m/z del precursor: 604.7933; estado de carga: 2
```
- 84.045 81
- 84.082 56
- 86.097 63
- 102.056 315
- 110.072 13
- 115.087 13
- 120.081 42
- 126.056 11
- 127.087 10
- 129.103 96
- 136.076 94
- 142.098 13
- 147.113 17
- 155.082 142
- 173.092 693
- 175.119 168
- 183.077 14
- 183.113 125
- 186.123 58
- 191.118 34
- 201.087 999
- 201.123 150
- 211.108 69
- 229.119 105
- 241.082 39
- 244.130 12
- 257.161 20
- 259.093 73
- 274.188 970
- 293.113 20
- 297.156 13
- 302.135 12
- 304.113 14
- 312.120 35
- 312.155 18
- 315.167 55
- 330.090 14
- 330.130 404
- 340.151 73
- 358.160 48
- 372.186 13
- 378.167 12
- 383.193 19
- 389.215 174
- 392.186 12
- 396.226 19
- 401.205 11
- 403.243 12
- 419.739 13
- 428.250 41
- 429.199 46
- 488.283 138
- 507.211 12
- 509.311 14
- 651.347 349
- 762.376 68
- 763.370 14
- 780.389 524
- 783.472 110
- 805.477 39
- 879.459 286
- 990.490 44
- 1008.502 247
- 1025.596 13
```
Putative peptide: AEEVEYVDVR - 99%
Error: -0.0 ppm | Backbone bonds with an ion: 8 of 9 | Source protein: Glutamine synthetase (Pden_4462, A1BAI2) | Position in protein: 12-21 | Protein's organism: Paracoccus denitrificans | Precursor neutral mass: 1207.572 Da | Order not shown by the fragments: A1-E2
Assigned peaks: b2 (201.087), y2 (274.188), a2 (173.092), y6 (780.389), b3 (330.130), y5 (651.347), Imm-E (102.056), y7 (879.459), y8 (1008.502), y3 (389.215), y1 (175.119), internal-EV-28 (201.123), y4 (488.283), internal-EV (229.119), Imm-Y (136.076), Imm-E-18 (84.045), internal-EEV-18 (340.151), internal-EE (259.093), internal-EV-18 (211.108), y6-18 (762.376), internal-EEV (358.160), b4 (429.199), y8-18 (990.490), internal-EE-18 (241.082), b3-18 (312.120), internal-EY (293.113), y2-17 (257.161), y6-17 (763.370), b2-18 (183.077), y3-17 (372.186), internal-EYVD (507.211), a3 (302.135), internal-YVD (378.167), a4 (401.205)

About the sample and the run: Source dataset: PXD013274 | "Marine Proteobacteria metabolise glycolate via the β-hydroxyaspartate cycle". In terms of species, the sample is from Paracoccus denitrificans PD1222. Sample conditions: strain: PD1222; material: cells; time: mid-exponential phase; extract: SDS lysate, tryptic peptides (SP3). The protease here was trypsin. Source instrument: Q Exactive.